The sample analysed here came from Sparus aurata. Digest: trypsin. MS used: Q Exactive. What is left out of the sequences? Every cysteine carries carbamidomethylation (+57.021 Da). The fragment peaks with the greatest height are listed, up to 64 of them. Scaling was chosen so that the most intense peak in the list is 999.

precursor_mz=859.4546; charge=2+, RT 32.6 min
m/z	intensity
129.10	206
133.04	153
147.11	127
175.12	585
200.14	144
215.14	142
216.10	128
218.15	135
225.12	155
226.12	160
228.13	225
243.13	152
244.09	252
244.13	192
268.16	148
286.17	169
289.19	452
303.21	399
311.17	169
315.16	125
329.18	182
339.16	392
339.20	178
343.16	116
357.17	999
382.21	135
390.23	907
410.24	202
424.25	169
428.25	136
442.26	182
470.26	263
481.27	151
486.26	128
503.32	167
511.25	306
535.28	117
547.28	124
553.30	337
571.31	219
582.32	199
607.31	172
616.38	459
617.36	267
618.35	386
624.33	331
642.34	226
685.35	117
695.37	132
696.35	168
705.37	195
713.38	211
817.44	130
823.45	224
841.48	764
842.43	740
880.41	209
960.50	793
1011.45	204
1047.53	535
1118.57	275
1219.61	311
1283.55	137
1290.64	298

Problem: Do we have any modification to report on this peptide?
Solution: No, nothing to report.

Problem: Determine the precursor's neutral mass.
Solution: (m/z − 1.00728) × 2 = 1716.895 Da.

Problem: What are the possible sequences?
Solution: LATAAATASPSASPSSTVK (prob. 99%)

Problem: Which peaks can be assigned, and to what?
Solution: internal TASP = 357.17; y10 = 960.50; y11 = 1047.53; y6 = 618.35; y13 = 1219.61; y14 = 1290.64; y12 = 1118.57; y1-18 = 129.10; b5-18 = 410.24; b7-18 = 582.32; y7 = 705.37; internal ATA = 244.13; b4-18 = 339.20; b3 = 286.17; internal ATA-18 = 226.12; b6-18 = 481.27; b3-18 = 268.16; b5 = 428.25; y1 = 147.11; internal ATAA = 315.16; internal ASPS = 343.16

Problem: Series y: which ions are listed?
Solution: y1, y6, y7, y10, y11, y12, y13 and y14.

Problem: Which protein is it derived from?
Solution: Zgc:100829 (zgc:100829, A0A671V0J7), residues 227 to 245.